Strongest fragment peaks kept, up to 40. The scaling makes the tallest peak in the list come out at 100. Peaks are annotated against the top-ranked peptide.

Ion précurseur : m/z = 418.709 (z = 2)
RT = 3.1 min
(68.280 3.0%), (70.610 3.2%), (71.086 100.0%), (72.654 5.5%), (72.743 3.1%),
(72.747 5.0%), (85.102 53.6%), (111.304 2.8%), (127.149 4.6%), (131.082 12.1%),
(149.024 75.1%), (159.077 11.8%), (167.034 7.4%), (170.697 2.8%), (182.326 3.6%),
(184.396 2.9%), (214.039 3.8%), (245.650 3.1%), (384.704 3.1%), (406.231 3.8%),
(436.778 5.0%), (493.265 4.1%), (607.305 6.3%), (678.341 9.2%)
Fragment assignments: 131.082 a2 | 159.077 b2 | 678.341 y7 | 607.305 y6 | 493.265 y5 | 406.231 y4
Likeliest peptide: ASANSSTAK (fairly high, 90%)
Modifications: none
Monoisotopic mass: 835.4036 Da
Explained intensity: 14%
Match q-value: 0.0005
Measured neutral mass: 835.403 Da
Residues whose order the peaks leave open: A1-S2, S6-K9

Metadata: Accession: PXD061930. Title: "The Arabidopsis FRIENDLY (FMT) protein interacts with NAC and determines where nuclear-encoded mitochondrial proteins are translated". The origin of the sample is Arabidopsis thaliana. Digestion: trypsin. Analysis was carried out on Q Exactive Plus.